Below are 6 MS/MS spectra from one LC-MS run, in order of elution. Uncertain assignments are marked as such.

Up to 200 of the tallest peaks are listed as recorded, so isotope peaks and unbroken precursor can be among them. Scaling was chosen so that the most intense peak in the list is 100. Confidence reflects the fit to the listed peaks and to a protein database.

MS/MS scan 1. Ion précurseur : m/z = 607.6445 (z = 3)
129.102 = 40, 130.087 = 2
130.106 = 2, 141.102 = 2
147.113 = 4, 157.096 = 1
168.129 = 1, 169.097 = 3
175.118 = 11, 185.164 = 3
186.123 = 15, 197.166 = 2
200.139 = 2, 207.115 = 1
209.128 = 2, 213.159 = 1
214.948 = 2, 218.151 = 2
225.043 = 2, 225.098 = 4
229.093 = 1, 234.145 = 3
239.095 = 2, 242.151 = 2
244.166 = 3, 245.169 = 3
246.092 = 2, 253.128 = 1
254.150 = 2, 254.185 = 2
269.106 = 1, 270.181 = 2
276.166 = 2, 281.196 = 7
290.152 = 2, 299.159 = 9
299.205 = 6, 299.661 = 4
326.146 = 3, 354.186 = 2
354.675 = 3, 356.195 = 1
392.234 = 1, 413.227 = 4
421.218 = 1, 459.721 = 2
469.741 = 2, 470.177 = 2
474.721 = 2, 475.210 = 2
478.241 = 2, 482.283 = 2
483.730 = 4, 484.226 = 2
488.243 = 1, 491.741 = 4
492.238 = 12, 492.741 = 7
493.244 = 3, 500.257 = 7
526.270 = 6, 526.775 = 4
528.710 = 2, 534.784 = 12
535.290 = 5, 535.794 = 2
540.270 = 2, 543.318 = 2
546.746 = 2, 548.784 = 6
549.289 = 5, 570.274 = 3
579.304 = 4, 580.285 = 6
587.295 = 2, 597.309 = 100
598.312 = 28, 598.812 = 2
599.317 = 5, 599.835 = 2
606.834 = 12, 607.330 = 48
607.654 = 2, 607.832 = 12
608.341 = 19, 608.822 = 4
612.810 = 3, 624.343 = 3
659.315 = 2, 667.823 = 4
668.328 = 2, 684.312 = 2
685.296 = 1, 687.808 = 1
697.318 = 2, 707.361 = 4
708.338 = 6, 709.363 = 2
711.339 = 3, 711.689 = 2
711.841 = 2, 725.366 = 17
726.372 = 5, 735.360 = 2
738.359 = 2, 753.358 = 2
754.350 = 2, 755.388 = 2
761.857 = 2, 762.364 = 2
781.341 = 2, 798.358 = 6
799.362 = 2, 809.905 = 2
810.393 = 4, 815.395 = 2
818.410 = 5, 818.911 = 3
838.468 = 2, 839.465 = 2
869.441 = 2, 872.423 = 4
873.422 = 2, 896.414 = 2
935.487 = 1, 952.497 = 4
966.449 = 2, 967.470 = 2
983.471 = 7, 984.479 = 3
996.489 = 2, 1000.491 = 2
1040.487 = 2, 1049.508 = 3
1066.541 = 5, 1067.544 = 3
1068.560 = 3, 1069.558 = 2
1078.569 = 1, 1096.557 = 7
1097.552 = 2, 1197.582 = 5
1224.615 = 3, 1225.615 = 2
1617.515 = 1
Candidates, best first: {"GKLTSHMNNLQPSHTR": "secure, 99%"}
Cleavages seen: 14 of 15
Ions assigned:
175.118  y1
276.166  y2
413.227  y3
207.115  y3 2+
500.257  y4
597.309  y5
299.159  y5 2+
725.366  y6
952.497  y8
1066.541  y9
1197.582  y10
667.823  y11 2+
711.339  y12 2+
761.857  y13 2+
818.410  y14 2+
186.123  b2
299.205  b3
624.343  b6
755.388  b7
869.441  b8
983.471  b9
492.238  b9 2+
1096.557  b10
548.784  b10 2+
1224.615  b11
612.810  b11 2+
579.304  y5-H2O
580.285  y5-NH3
290.152  y5-H2O 2+
707.361  y6-H2O
708.338  y6-NH3
354.186  y6-H2O 2+
354.675  y6-NH3 2+
1049.508  y9-NH3
659.315  y11-NH3 2+
753.358  y13-NH3 2+
169.097  b2-NH3
281.196  b3-H2O
141.102  b3-H2O 2+
738.359  b7-NH3
966.449  b9-NH3
483.730  b9-NH3 2+
540.270  b10-NH3 2+
815.395  b15-NH3 2+
1068.560  a10
225.098  int(SH)
229.093  int(NN)
242.151  int(LQ)
246.092  int(MN)
269.106  int(HM)
326.146  int(TSH)
356.195  int(NLQ)
299.661  y5 2+ isotope
492.741  b9 2+ isotope
493.244  b9 2+ 2nd isotope
549.289  b10 2+ isotope
598.312  y5 isotope
599.317  y5 2nd isotope
668.328  y11 2+ isotope
711.841  y12 2+ isotope
726.372  y6 isotope
762.364  y13 2+ isotope
818.911  y14 2+ isotope
984.479  b9 isotope
1067.544  y9 isotope
1069.558  a10 isotope
1097.552  b10 isotope
1225.615  b11 isotope

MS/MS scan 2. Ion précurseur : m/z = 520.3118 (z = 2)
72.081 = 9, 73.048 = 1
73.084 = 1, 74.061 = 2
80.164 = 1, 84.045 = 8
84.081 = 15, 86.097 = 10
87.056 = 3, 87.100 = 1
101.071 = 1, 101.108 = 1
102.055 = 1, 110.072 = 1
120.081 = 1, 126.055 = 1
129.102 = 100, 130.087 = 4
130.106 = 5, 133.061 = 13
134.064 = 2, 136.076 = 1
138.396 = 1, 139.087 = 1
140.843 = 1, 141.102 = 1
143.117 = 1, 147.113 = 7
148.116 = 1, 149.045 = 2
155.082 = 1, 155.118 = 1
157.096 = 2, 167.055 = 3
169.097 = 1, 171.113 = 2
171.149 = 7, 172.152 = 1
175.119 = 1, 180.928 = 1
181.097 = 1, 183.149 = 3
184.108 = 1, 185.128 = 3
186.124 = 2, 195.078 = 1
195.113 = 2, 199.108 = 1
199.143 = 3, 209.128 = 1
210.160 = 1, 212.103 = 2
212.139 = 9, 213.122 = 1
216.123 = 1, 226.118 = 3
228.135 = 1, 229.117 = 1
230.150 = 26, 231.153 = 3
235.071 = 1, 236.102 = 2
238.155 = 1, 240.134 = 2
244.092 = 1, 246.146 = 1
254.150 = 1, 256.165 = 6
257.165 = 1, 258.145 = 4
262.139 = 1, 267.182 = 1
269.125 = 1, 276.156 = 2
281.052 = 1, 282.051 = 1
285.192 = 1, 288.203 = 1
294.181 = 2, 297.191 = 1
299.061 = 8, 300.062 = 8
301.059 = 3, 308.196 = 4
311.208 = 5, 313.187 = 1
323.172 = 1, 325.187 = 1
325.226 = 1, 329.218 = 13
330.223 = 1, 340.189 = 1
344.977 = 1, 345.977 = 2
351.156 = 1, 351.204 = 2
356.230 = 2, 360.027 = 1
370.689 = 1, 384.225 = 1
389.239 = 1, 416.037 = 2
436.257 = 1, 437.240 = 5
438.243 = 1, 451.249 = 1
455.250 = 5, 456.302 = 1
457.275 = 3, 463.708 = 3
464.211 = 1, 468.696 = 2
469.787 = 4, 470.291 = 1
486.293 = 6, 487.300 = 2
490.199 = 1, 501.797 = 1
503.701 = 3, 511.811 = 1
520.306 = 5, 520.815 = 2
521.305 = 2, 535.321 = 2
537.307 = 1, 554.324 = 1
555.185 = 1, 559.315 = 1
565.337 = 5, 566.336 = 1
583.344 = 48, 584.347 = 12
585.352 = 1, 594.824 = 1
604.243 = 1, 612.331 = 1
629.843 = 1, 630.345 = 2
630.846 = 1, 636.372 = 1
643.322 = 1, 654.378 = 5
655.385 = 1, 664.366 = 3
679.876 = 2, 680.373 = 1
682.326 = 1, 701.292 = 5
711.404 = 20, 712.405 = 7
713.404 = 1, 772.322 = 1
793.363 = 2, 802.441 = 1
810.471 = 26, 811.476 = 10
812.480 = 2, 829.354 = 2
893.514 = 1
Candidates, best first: {"TKVGAPPLEK": "secure, 99%"}
Cleavages seen: 9 of 9 | Taxon: Rattus norvegicus
Ions assigned:
147.113  y1
276.156  y2
389.239  y3
486.293  y4
583.344  y5
654.378  y6
711.404  y7
810.471  y8
469.787  y9 2+
230.150  b2
329.218  b3
457.275  b5
554.324  b6
893.514  b9
129.102  y1-H2O
130.087  y1-NH3
258.145  y2-H2O
565.337  y5-H2O
636.372  y6-H2O
212.139  b2-H2O
213.122  b2-NH3
311.208  b3-H2O
537.307  b6-NH3
74.061  a1
141.102  int(AP-CO)
157.096  int(VG)
169.097  int(AP)
195.113  int(PP)
226.118  int(GAP)
228.135  int(VGA)
285.192  int(KVG)
308.196  int(PPL)
323.172  int(GAPP)
325.187  int(VGAP)
340.189  int(PLE)
356.230  int(KVGA)
437.240  int(PPLE)
72.081  immonium V
84.045  immonium E-H2O
84.081  immonium K-NH3
86.097  immonium L/I
101.108  immonium K
102.055  immonium E
73.084  immonium V isotope
87.100  immonium L/I isotope
130.106  y1-H2O isotope
148.116  y1 isotope
231.153  b2 isotope
330.223  b3 isotope
438.243  int(PPLE) isotope
470.291  y9 2+ isotope
487.300  y4 isotope
566.336  y5-H2O isotope
584.347  y5 isotope
585.352  y5 2nd isotope
655.385  y6 isotope
712.405  y7 isotope
713.404  y7 2nd isotope
811.476  y8 isotope
812.480  y8 2nd isotope

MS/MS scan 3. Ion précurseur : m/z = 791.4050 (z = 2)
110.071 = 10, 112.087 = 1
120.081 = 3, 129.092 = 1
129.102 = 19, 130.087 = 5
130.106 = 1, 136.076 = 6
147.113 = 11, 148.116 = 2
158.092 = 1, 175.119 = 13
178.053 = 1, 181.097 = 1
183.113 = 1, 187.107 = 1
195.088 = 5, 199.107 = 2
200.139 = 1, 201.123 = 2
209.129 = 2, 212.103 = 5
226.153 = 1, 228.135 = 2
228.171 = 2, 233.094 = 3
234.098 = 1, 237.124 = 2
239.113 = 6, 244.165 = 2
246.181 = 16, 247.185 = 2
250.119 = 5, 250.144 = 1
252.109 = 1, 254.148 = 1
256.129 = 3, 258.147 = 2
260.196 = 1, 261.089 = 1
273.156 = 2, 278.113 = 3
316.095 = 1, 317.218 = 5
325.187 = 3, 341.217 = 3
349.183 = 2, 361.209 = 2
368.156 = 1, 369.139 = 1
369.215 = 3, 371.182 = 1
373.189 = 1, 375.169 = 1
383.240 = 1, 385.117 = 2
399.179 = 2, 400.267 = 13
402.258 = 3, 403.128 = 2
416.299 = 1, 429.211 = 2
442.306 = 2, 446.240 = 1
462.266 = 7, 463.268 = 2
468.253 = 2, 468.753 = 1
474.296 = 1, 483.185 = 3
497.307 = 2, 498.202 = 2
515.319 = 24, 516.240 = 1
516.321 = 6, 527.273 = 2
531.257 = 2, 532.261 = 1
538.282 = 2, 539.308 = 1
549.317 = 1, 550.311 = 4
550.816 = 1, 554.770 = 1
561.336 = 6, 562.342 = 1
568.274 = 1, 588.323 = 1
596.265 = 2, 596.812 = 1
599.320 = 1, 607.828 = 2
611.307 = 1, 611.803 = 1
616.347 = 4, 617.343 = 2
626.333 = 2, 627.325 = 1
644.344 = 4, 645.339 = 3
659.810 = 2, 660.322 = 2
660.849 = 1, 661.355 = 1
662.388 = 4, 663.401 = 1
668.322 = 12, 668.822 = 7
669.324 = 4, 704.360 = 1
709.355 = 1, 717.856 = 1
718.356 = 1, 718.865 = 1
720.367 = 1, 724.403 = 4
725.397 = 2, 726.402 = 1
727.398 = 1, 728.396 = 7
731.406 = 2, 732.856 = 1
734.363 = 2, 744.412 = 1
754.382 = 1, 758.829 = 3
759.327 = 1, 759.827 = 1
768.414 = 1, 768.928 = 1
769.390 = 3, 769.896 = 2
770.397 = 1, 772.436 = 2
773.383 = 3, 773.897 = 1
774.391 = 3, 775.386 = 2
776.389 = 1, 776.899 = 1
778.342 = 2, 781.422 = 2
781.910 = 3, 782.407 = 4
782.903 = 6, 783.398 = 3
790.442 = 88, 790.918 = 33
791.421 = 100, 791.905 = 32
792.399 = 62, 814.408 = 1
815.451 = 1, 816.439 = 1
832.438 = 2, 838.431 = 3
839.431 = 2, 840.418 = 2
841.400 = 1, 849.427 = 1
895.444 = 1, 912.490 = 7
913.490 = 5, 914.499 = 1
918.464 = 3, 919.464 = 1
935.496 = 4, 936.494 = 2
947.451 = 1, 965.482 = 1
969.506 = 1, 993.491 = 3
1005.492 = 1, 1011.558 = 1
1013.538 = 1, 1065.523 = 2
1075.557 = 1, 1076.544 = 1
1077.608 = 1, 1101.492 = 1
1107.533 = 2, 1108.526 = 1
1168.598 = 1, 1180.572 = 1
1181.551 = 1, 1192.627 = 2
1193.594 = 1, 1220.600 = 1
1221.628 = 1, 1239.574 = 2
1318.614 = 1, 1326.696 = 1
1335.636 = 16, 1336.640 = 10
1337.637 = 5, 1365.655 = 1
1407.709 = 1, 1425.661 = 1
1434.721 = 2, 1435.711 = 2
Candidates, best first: {"THEDILENLDARR": "favoured, 80%", "MEKDRFSVNLDVK picked at isotope +1": "outside chance, 10%"}
Ions assigned (best match):
175.119  y1
402.258  y3
744.412  y6
550.311  y9 2+
607.828  y10 2+
239.113  b2
368.156  b3
483.185  b4
596.265  b5
709.355  b6
1065.523  b9
158.092  y1-NH3
969.506  y8-NH3
599.320  y10-NH3 2+
568.274  a5
782.407  parent-H2O 2+
110.071  immonium H
112.087  immonium R-NH3
550.816  y9 2+ isotope
782.903  parent-H2O 2+ isotope
783.398  parent-H2O 2+ 2nd isotope

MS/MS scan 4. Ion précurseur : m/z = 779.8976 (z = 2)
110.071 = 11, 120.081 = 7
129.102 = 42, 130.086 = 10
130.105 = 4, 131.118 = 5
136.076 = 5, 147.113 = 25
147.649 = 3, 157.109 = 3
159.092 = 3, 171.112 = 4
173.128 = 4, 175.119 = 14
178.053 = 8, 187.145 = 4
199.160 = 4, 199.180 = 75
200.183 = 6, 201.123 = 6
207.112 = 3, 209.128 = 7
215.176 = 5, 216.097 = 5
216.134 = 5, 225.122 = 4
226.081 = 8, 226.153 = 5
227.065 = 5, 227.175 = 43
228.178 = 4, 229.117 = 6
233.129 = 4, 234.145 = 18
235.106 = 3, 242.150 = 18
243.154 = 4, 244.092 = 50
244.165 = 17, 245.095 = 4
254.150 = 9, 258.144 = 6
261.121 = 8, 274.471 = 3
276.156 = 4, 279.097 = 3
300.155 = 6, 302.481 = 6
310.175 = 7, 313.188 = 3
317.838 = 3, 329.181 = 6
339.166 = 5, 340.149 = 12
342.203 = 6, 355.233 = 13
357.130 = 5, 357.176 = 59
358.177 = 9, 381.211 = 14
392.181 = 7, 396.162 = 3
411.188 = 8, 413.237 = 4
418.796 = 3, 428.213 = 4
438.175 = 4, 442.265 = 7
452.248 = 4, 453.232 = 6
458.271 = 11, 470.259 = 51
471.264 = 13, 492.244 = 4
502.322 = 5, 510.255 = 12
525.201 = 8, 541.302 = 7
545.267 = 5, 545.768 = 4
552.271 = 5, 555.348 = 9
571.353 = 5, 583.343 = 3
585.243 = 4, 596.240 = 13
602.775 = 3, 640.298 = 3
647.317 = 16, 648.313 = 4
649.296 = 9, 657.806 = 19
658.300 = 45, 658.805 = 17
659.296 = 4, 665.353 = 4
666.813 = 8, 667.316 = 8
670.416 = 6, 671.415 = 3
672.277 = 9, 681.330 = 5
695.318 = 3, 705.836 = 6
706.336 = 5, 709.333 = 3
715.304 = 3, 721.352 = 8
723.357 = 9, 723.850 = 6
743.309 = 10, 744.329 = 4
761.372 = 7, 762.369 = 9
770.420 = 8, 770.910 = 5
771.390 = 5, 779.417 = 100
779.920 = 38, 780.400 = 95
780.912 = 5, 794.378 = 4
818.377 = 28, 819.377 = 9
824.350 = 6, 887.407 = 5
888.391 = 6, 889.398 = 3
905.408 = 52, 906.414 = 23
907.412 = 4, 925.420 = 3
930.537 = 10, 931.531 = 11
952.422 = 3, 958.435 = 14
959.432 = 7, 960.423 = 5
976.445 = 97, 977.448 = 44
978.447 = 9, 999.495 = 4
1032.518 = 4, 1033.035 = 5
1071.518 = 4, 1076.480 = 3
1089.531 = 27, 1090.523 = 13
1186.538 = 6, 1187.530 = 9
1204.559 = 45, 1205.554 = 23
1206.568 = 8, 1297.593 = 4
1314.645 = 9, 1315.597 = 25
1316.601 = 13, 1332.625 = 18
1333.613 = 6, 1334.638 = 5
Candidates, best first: {"ILQDIASGNHEFSK": "secure, 99%"}
Cleavages seen: 12 of 13 | Taxon: Rattus norvegicus
Ions assigned:
147.113  y1
234.145  y2
381.211  y3
510.255  y4
647.317  y5
818.377  y7
905.408  y8
976.445  y9
1089.531  y10
545.267  y10 2+
1204.559  y11
602.775  y11 2+
1332.625  y12
666.813  y12 2+
723.357  y13 2+
227.175  b2
355.233  b3
470.259  b4
583.343  b5
129.102  y1-H2O
130.086  y1-NH3
216.134  y2-H2O
492.244  y4-H2O
744.329  y6-NH3
887.407  y8-H2O
888.391  y8-NH3
958.435  y9-H2O
1071.518  y10-H2O
1186.538  y11-H2O
1187.530  y11-NH3
1315.597  y12-NH3
657.806  y12-H2O 2+
658.300  y12-NH3 2+
452.248  b4-H2O
453.232  b4-NH3
1032.518  b10-NH3
199.180  a2
442.265  a4
555.348  a5
771.390  parent-NH3 2+
201.123  int(DI-CO)
207.112  int(FS-CO)
216.097  int(ASG)
229.117  int(DI)
235.106  int(FS)
242.150  int(LQ)
244.092  int(QD)
300.155  int(DIA)
329.181  int(IASG)
357.176  int(LQD)
396.162  int(SGNH)
428.213  int(QDIA)
438.175  int(GNHE)
110.071  immonium H
120.081  immonium F
130.105  y1-H2O isotope
200.183  a2 isotope
228.178  b2 isotope
243.154  int(LQ) isotope
245.095  int(QD) isotope
358.177  int(LQD) isotope
471.264  b4 isotope
545.768  y10 2+ isotope
658.805  y12-NH3 2+ isotope
667.316  y12 2+ isotope
819.377  y7 isotope
889.398  y8-NH3 isotope
906.414  y8 isotope
907.412  y8 2nd isotope
959.432  y9-H2O isotope
977.448  y9 isotope
978.447  y9 2nd isotope
1205.554  y11 isotope
1316.601  y12-NH3 isotope

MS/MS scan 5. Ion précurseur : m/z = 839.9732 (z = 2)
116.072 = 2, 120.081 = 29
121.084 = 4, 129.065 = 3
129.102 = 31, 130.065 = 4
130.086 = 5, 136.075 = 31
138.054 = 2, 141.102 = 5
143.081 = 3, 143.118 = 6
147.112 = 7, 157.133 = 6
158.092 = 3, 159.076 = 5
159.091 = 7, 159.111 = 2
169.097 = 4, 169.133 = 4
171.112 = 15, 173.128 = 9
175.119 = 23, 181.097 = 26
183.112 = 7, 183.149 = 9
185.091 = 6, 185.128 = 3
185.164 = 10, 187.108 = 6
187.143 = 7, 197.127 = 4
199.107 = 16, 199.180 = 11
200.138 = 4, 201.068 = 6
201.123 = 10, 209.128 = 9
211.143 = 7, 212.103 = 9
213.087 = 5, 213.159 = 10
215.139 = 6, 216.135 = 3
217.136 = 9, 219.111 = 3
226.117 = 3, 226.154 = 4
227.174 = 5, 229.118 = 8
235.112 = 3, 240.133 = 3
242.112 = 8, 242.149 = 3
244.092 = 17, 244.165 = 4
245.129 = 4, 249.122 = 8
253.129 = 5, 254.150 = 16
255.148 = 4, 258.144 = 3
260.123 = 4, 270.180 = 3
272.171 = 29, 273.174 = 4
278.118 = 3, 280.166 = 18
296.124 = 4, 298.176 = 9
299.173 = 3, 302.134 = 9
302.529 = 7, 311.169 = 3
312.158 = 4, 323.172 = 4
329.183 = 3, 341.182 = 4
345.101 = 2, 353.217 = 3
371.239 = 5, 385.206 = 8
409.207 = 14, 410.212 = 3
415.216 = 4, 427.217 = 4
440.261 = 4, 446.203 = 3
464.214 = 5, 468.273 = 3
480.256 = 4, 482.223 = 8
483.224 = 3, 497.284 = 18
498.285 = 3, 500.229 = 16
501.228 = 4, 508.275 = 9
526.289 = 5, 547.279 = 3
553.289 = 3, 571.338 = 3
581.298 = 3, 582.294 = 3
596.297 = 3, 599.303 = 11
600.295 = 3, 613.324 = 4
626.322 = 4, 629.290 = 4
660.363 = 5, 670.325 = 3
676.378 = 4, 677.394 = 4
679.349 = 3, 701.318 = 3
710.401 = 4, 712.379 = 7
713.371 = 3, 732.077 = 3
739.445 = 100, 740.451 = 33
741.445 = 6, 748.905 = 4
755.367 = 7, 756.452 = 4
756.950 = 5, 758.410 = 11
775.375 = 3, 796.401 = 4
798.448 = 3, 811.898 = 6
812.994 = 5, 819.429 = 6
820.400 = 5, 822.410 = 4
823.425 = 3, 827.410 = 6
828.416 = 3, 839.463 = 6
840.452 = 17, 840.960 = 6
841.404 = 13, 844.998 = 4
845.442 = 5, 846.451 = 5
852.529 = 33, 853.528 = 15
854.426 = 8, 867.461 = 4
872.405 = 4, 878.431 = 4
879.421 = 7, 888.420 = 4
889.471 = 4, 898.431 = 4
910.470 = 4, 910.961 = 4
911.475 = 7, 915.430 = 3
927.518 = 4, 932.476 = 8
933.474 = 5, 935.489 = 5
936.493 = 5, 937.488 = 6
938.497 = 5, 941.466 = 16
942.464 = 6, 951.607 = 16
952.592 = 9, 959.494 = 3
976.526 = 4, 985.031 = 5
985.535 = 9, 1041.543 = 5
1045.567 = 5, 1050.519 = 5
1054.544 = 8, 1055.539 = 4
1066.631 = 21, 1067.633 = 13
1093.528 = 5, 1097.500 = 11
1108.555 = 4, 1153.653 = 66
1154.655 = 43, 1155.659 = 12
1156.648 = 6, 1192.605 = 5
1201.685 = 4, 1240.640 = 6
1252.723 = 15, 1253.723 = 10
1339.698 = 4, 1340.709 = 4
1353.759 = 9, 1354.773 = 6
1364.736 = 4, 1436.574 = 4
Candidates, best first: {"LDPTVSDVIPATVVPR": "secure, 99%"}
Cleavages seen: 10 of 15 | Taxon: Rattus norvegicus
Ions assigned:
175.119  y1
272.171  y2
371.239  y3
739.445  y7
852.529  y8
1066.631  y10
1153.653  y11
1252.723  y12
1353.759  y13
677.394  y13 2+
229.118  b2
427.217  b4
526.289  b5
613.324  b6
827.410  b8
158.092  y1-NH3
409.207  b4-H2O
508.275  b5-H2O
201.123  a2
298.176  a3
302.134  int(VSD)
385.206  int(PTVS)
415.216  int(SDVI)
599.303  int(PTVSDV)
273.174  y2 isotope
410.212  b4-H2O isotope
740.451  y7 isotope
828.416  b8 isotope
853.528  y8 isotope
1067.633  y10 isotope
1154.655  y11 isotope
1155.659  y11 2nd isotope
1253.723  y12 isotope
1354.773  y13 isotope

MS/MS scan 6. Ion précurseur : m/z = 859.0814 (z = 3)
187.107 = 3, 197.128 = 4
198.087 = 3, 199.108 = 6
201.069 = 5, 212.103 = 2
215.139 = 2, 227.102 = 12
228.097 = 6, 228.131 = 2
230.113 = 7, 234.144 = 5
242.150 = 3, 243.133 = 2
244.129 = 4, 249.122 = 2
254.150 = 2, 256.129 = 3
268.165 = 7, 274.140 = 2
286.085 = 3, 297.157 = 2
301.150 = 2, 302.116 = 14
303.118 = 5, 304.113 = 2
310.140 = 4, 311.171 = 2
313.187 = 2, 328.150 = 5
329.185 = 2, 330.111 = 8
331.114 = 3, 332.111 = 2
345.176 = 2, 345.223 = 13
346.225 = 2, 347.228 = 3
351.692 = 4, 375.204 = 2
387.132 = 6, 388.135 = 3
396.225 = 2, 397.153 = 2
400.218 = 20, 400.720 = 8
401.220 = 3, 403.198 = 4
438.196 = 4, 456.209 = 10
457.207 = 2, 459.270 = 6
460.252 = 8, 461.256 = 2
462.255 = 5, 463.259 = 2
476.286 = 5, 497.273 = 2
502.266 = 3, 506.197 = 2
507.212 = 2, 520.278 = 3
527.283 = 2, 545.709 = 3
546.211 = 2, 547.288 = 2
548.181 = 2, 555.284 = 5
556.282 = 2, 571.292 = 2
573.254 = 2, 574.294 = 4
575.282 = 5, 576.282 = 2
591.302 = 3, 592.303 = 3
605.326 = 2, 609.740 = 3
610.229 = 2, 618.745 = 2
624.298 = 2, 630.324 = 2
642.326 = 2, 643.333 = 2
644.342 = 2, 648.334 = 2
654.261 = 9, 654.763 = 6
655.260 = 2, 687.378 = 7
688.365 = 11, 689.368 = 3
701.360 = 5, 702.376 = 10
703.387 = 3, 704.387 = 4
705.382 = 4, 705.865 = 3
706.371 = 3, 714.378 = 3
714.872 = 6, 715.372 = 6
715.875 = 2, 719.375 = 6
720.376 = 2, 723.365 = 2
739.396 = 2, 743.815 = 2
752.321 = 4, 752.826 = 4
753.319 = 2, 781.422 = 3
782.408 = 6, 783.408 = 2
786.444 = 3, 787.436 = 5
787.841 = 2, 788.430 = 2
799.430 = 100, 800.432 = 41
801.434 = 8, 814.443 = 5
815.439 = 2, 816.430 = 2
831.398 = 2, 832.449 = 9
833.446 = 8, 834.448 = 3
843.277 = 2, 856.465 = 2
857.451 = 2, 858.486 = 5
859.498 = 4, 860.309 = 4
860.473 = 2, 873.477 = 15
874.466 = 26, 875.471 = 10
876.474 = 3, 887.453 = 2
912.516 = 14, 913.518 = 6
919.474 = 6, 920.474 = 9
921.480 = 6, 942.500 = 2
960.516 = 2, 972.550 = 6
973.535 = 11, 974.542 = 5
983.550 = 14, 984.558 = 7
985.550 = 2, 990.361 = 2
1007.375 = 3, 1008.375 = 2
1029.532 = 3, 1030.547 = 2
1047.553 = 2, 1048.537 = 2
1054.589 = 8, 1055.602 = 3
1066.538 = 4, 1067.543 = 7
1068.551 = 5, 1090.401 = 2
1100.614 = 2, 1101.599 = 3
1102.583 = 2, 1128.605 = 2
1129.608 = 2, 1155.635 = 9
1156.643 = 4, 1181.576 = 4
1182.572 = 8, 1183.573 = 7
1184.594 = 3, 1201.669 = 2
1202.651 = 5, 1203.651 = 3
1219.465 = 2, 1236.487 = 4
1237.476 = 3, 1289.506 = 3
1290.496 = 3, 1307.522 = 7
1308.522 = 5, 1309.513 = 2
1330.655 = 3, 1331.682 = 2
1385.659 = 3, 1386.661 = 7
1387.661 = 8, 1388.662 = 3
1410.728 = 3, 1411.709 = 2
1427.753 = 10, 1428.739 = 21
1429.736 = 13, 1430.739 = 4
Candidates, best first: {"VSC[+125.0477]SDNEFTQALTAAIPPESLTR": "secure, 99%"}
Cleavages seen: 12 of 22 | Taxon: Rattus norvegicus
Ions assigned:
476.286  y4
605.326  y5
702.376  y6
351.692  y6 2+
799.430  y7
400.218  y7 2+
912.516  y8
983.550  y9
1054.589  y10
1155.635  y11
187.107  b2
1007.375  b8
1236.487  b10
1307.522  b11
781.422  y7-H2O
782.408  y7-NH3
397.153  b3-H2O
843.277  b7-NH3
1219.465  b10-NH3
1289.506  b11-H2O
1290.496  b11-NH3
244.129  int(TAA)
301.150  int(TQA)
313.187  int(QAL)
400.720  y7 2+ isotope
401.220  y7 2+ 2nd isotope
783.408  y7-NH3 isotope
800.432  y7 isotope
801.434  y7 2nd isotope
913.518  y8 isotope
984.558  y9 isotope
1008.375  b8 isotope
1156.643  y11 isotope
1308.522  b11 isotope
Likely also present: TC[+125.0477]GFDFSGALEDISK [z=2] - y2 234.144, b2 330.111, y3 347.228, b3 387.132, y4 462.255, y5 591.302, y6 704.387, y9 919.474, y10 1066.538, y13 1385.659

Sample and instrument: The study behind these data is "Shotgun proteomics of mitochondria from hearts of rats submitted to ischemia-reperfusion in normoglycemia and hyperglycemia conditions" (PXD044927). The sample was prepared from Rattus norvegicus. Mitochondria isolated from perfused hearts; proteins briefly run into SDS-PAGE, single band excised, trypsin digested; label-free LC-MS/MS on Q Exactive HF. Sample conditions: material: cardiac mitochondria; treatment: ex vivo ischemia-reperfusion; medium: hyperglycemic Krebs-Henseleit buffer. The proteins had been digested by trypsin. Measured on Q Exactive HF.